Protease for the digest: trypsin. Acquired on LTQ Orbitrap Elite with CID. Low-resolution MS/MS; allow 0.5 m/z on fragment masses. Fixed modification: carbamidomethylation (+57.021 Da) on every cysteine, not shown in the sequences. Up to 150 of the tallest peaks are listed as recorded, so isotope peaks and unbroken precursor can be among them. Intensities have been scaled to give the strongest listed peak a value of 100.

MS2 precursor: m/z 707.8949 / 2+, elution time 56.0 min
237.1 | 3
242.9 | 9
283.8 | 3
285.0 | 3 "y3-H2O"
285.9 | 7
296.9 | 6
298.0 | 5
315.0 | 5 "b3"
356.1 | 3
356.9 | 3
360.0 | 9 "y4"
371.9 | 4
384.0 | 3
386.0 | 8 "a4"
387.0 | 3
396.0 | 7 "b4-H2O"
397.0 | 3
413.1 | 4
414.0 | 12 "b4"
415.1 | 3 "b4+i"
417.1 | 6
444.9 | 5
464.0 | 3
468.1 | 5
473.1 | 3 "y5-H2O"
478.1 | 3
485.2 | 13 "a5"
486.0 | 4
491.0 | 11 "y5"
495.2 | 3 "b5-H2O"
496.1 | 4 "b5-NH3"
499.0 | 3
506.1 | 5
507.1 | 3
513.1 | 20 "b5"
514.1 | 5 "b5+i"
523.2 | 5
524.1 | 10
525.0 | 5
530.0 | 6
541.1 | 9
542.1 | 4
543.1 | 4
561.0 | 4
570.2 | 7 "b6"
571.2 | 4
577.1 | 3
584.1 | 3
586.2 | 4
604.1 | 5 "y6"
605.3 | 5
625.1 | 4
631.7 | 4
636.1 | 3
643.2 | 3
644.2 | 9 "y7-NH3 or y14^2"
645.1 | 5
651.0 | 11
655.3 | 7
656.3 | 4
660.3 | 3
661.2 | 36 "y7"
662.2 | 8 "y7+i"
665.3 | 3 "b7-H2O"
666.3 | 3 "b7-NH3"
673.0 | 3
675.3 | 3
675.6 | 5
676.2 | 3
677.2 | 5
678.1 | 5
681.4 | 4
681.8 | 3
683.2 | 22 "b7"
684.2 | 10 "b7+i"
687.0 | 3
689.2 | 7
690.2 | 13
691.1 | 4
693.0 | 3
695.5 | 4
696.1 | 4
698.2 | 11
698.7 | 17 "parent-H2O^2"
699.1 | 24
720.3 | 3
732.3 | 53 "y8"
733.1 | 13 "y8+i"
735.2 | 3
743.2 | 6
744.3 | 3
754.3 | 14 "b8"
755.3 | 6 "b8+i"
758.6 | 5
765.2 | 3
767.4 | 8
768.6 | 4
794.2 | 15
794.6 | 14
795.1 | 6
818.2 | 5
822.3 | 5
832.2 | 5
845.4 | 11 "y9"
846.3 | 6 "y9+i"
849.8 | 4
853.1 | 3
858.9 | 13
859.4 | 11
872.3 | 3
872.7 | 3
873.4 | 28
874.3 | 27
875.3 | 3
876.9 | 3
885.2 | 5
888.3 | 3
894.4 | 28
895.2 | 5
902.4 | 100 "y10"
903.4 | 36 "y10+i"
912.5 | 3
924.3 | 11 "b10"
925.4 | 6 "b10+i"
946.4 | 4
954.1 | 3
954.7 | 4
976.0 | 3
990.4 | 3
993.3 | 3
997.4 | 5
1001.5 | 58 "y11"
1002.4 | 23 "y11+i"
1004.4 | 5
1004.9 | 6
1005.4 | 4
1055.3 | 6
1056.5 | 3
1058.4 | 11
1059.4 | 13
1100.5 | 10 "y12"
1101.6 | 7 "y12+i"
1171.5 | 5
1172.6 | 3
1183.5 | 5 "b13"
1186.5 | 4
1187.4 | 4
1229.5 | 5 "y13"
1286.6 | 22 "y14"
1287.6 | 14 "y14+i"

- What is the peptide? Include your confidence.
  KGEVVGIAGLMGAGR
Reliability: near certain

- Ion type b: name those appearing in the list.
  b3, b4, b5, b6, b7, b8, b10 and b13.